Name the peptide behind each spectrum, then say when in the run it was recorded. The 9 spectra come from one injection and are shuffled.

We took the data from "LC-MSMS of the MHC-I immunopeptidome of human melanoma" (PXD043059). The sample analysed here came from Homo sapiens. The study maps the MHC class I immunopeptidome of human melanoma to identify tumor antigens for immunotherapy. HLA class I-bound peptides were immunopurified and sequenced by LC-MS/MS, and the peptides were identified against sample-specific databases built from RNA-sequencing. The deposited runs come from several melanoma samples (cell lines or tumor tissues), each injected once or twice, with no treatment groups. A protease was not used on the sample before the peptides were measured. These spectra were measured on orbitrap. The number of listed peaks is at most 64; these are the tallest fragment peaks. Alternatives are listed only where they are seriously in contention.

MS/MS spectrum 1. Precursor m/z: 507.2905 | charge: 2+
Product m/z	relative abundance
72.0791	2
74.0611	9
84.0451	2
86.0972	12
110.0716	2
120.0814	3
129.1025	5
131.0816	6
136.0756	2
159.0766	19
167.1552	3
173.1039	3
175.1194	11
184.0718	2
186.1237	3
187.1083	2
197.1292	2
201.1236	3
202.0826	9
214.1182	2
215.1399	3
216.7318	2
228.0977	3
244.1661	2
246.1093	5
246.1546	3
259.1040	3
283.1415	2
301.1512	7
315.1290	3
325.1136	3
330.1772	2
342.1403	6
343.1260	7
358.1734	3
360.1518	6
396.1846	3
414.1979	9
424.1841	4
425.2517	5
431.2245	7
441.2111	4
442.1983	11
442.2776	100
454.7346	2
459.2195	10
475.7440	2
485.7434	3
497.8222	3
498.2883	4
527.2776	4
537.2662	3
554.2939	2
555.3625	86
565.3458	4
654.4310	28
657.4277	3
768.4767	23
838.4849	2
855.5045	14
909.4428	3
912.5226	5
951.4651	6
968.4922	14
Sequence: TGSNVLPVAR (prob. 99%)
What each peak is: 175.1194 (y1), 246.1546 (y2), 442.2776 (y4), 555.3625 (y5), 654.4310 (y6), 768.4767 (y7), 855.5045 (y8), 912.5226 (y9), 159.0766 (b2), 246.1093 (b3), 360.1518 (b4), 459.2195 (b5), 425.2517 (y4-NH3), 838.4849 (y8-NH3), 228.0977 (b3-H2O), 342.1403 (b4-H2O), 343.1260 (b4-NH3), 441.2111 (b5-H2O), 442.1983 (b5-NH3), 554.2939 (b6-H2O), 74.0611 (a1), 131.0816 (a2), 431.2245 (a5), 498.2883 (precursor-H2O++), 184.0718 (SN-H2O internal), 186.1237 (NV-CO internal), 197.1292 (PV internal), 202.0826 (SN internal), 214.1182 (NV internal), 259.1040 (GSN internal), 283.1415 (SNV-H2O internal), 301.1512 (SNV internal), 358.1734 (GSNV internal), 72.0791 (immonium V), 86.0972 (immonium L/I)
Eluted at 47.1 min

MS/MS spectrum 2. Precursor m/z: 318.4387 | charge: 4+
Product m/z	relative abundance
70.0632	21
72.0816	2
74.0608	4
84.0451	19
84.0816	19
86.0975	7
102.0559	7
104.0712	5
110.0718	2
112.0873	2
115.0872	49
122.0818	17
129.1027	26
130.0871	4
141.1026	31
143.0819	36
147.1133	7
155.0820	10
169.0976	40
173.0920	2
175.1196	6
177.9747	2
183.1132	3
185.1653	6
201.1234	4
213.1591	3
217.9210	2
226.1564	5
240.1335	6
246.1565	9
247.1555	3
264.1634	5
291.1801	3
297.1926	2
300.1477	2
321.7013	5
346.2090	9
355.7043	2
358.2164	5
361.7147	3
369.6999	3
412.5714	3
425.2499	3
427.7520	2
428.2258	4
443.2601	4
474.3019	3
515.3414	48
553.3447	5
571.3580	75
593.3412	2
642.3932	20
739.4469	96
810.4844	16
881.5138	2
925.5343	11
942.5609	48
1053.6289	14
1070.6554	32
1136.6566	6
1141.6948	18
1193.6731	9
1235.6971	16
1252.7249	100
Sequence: EAKARAEIRAR (prob. 99%)
What each peak is: 175.1196 (y1), 246.1565 (y2), 515.3414 (y4), 358.2164 (y6++), 291.1801 (y7+++), 942.5609 (y8), 1070.6554 (y9), 1141.6948 (y10), 427.7520 (y7-NH3++), 925.5343 (y8-NH3), 1053.6289 (y9-NH3), 369.6999 (b7-H2O++), 102.0559 (a1), 173.0920 (a2), 428.2258 (ARAE internal), 84.0451 (immonium E-H2O), 84.0816 (immonium K-NH3), 86.0975 (immonium L/I), 112.0873 (immonium R-NH3)
Eluted at 14.9 min

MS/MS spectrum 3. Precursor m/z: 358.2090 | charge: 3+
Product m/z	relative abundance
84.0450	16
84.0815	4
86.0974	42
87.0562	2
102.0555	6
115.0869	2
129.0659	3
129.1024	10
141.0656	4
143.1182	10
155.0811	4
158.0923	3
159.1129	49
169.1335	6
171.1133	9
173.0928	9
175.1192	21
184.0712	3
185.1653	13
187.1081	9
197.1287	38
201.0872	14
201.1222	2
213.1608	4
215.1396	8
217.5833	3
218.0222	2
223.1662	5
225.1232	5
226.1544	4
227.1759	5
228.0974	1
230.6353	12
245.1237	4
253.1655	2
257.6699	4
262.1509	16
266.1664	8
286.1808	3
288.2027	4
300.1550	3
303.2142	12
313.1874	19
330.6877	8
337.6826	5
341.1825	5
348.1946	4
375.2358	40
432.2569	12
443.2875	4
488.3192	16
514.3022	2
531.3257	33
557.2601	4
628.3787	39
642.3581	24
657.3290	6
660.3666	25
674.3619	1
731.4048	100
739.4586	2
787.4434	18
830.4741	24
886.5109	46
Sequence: SVVIVDERR (prob. 99%)
What each peak is: 175.1192 (y1), 230.6353 (y3++), 674.3619 (y5), 337.6826 (y5++), 787.4434 (y6), 886.5109 (y7), 187.1081 (b2), 158.0923 (y1-NH3), 657.3290 (y5-NH3), 159.1129 (a2), 84.0450 (immonium E-H2O), 86.0974 (immonium L/I), 102.0555 (immonium E)
Probably co-isolated: ELVAEVEKR, charge 3, m/z 358.21; its peaks: 303.2142 (y2), 432.2569 (y3), 531.3257 (y4), 660.3666 (y5), 731.4048 (y6), 830.4741 (y7)
Eluted at 36.8 min

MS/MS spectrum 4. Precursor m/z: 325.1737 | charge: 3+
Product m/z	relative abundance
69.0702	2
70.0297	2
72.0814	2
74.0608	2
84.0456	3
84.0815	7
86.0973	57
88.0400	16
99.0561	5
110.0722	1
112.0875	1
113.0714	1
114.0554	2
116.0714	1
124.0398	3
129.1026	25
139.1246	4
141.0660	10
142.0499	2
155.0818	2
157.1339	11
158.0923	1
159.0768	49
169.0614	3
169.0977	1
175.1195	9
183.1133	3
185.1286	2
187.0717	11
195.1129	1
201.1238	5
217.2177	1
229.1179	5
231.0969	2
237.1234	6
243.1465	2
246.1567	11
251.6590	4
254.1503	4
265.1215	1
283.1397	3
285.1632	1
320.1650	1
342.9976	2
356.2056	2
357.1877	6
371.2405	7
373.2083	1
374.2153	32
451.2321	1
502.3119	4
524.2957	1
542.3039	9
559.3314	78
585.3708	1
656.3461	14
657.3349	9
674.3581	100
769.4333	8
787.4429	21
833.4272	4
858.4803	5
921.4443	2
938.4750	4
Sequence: DAIDGKQAR (prob. 99%)
What each peak is: 175.1195 (y1), 246.1567 (y2), 374.2153 (y3), 502.3119 (y4), 251.6590 (y4++), 559.3314 (y5), 674.3581 (y6), 787.4429 (y7), 858.4803 (y8), 187.0717 (b2), 158.0923 (y1-NH3), 356.2056 (y3-H2O), 357.1877 (y3-NH3), 243.1465 (y4-NH3++), 542.3039 (y5-NH3), 656.3461 (y6-H2O), 657.3349 (y6-NH3), 769.4333 (y7-H2O), 169.0614 (b2-H2O), 88.0400 (a1), 159.0768 (a2), 157.1339 (AI-CO internal), 185.1286 (AI internal), 201.1238 (ID-CO internal), 229.1179 (ID internal), 84.0456 (immonium Q-NH3), 84.0815 (immonium K-NH3), 86.0973 (immonium L/I), 112.0875 (immonium R-NH3)
Eluted at 16.3 min

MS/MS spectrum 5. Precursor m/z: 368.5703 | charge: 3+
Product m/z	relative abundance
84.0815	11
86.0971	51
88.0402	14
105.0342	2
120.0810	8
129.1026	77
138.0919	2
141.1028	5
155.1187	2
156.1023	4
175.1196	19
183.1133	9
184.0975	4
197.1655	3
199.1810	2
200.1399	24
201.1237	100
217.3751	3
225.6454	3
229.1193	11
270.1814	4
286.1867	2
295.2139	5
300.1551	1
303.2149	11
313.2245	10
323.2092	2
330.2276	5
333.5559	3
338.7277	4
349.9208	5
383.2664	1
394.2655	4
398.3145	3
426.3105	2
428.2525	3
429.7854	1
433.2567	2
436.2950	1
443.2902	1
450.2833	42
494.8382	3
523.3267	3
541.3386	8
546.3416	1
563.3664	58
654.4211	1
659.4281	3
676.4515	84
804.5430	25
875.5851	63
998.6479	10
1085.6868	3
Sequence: DLAKIIFKR (prob. 99%)
What each peak is: 175.1196 (y1), 303.2149 (y2), 450.2833 (y3), 225.6454 (y3++), 563.3664 (y4), 676.4515 (y5), 338.7277 (y5++), 804.5430 (y6), 875.5851 (y7), 494.8382 (y8++), 330.2276 (y8+++), 229.1193 (b2), 300.1551 (b3), 428.2525 (b4), 541.3386 (b5), 654.4211 (b6), 286.1867 (y2-NH3), 433.2567 (y3-NH3), 546.3416 (y4-NH3), 659.4281 (y5-NH3), 394.2655 (y6-NH3++), 429.7854 (y7-NH3++), 523.3267 (b5-H2O), 88.0402 (a1), 201.1237 (a2), 200.1399 (AK internal), 313.2245 (LAK internal), 426.3105 (LAKI internal), 84.0815 (immonium K-NH3), 86.0971 (immonium L/I), 120.0810 (immonium F)
Eluted at 60.7 min

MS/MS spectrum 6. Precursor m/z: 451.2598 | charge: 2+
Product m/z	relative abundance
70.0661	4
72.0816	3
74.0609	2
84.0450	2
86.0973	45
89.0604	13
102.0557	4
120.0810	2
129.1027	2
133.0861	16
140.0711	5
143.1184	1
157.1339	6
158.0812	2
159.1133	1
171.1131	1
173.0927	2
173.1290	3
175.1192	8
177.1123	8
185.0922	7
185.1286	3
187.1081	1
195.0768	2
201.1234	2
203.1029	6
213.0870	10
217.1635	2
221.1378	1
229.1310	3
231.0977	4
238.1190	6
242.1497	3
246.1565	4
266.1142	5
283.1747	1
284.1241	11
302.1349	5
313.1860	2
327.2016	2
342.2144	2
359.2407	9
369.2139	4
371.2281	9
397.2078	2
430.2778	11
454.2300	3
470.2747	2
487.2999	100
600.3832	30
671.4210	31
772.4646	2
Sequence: ETALGALAR (prob. 99%)
What each peak is: 175.1192 (y1), 246.1565 (y2), 359.2407 (y3), 430.2778 (y4), 487.2999 (y5), 600.3832 (y6), 671.4210 (y7), 772.4646 (y8), 231.0977 (b2), 302.1349 (b3), 229.1310 (y2-NH3), 342.2144 (y3-NH3), 470.2747 (y5-NH3), 213.0870 (b2-H2O), 284.1241 (b3-H2O), 397.2078 (b4-H2O), 454.2300 (b5-H2O), 102.0557 (a1), 203.1029 (a2), 143.1184 (LG-CO internal), 157.1339 (AL-CO internal), 171.1131 (LG internal), 173.0927 (TA internal), 185.1286 (AL internal), 242.1497 (ALG internal), 313.1860 (ALGA internal), 74.0609 (immonium T), 84.0450 (immonium E-H2O), 86.0973 (immonium L/I)
Eluted at 51.7 min

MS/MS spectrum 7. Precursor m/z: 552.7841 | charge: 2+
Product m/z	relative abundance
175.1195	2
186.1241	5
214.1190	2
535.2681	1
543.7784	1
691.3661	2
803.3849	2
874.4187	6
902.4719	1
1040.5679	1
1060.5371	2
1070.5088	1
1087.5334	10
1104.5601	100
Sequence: NVAERMQTR (prob. 99%)
What each peak is: 175.1195 (y1), 535.2681 (y4), 691.3661 (y5), 214.1190 (b2), 803.3849 (y6-NH3), 874.4187 (y7-NH3), 186.1241 (a2), 543.7784 (precursor-H2O++), 1104.5601 (precursor)
Eluted at 21.6 min

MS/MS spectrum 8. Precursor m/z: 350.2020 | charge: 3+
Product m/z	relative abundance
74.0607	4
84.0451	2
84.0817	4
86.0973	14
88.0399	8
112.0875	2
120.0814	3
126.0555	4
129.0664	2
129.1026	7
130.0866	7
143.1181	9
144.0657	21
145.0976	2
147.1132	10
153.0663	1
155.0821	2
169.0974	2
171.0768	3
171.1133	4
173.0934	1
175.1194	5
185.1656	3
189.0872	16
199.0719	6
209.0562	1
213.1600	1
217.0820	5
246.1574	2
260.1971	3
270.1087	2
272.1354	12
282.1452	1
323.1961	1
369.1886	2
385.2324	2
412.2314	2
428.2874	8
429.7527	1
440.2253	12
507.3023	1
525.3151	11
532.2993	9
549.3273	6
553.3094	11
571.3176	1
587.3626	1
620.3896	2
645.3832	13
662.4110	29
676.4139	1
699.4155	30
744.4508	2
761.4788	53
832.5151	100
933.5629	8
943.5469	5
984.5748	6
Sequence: DTAVLFRAR (prob. 99%)
What each peak is: 175.1194 (y1), 246.1574 (y2), 549.3273 (y4), 662.4110 (y5), 761.4788 (y6), 832.5151 (y7), 933.5629 (y8), 217.0820 (b2), 385.2324 (y3-NH3), 532.2993 (y4-NH3), 645.3832 (y5-NH3), 323.1961 (y5-NH3++), 744.4508 (y6-NH3), 199.0719 (b2-H2O), 270.1087 (b3-H2O), 88.0399 (a1), 189.0872 (a2), 143.1181 (AV-CO internal), 145.0976 (TA-CO internal), 155.0821 (TA-H2O internal), 171.1133 (AV internal), 173.0934 (TA internal), 185.1656 (VL-CO internal), 213.1600 (VL internal), 74.0607 (immonium T), 86.0973 (immonium L/I), 112.0875 (immonium R-NH3), 120.0814 (immonium F)
Eluted at 50.3 min

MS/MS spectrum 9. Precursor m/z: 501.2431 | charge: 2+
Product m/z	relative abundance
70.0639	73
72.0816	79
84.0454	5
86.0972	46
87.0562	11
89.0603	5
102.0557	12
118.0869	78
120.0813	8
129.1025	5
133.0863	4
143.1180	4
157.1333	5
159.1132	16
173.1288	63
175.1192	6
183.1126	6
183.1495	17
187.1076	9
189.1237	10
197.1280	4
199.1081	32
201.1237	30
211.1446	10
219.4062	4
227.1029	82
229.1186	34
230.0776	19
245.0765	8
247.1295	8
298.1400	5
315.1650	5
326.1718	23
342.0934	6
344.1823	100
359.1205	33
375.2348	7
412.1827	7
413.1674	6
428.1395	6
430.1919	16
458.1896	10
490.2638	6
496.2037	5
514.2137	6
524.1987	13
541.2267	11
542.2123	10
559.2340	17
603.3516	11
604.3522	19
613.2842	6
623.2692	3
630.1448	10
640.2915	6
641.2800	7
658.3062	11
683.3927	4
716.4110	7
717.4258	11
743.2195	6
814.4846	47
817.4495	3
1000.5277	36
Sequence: SLNDEVPEV (prob. 99%)
What each peak is: 118.0869 (y1), 247.1295 (y2), 344.1823 (y3), 201.1237 (b2), 315.1650 (b3), 430.1919 (b4), 559.2340 (b5), 658.3062 (b6), 229.1186 (y2-H2O), 326.1718 (y3-H2O), 183.1126 (b2-H2O), 298.1400 (b3-NH3), 412.1827 (b4-H2O), 413.1674 (b4-NH3), 541.2267 (b5-H2O), 542.2123 (b5-NH3), 640.2915 (b6-H2O), 641.2800 (b6-NH3), 173.1288 (a2), 197.1280 (VP internal), 199.1081 (PE-CO internal), 227.1029 (PE internal), 230.0776 (ND internal), 245.0765 (DE internal), 359.1205 (NDE internal), 458.1896 (NDEV internal), 70.0639 (immonium P), 72.0816 (immonium V), 84.0454 (immonium E-H2O), 86.0972 (immonium L/I), 87.0562 (immonium N), 102.0557 (immonium E)
Eluted at 65.2 min